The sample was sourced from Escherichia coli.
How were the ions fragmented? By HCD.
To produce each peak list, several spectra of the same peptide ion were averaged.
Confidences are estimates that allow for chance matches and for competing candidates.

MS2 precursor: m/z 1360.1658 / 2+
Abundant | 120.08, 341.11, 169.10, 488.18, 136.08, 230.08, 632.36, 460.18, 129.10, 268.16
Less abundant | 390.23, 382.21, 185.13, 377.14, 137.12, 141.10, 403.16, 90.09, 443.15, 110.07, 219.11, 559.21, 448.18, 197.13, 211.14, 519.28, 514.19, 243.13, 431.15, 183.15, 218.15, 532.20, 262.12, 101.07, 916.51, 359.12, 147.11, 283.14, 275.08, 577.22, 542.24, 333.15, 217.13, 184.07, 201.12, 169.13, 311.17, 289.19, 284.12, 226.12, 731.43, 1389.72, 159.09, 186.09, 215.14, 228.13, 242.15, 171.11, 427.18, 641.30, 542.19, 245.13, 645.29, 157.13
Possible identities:
1. EN[Deamidated]NFALPAVNC[Carbamidomethyl]VGTDSINAVLETAAK [tentative, 50%]
2. ENN[Deamidated]FALPAVNC[Carbamidomethyl]VGTDSINAVLETAAK [tentative, 40%]
The site of the modification is ambiguous.
Organism: Escherichia coli
Annotated peaks (top candidate):
120.08	Imm-F
129.10	y1-H2O
147.11	y1
201.12	y2-NH3
218.15	y2
268.16	internal PAV
289.19	y3
333.15	internal NFA
341.11	b3-H2O
359.12	b3
377.14	internal N[Deamidated]NF
382.21	internal PAVN
390.23	y4
448.18	internal N[Deamidated]NFA
488.18	b4-H2O
519.28	y5
542.24	internal PAVNC[Carbamidomethyl]
559.21	b5-H2O
577.22	b5
632.36	y6
641.30	internal PAVNC[Carbamidomethyl]V
731.43	y7
916.51	y9
1389.72	y14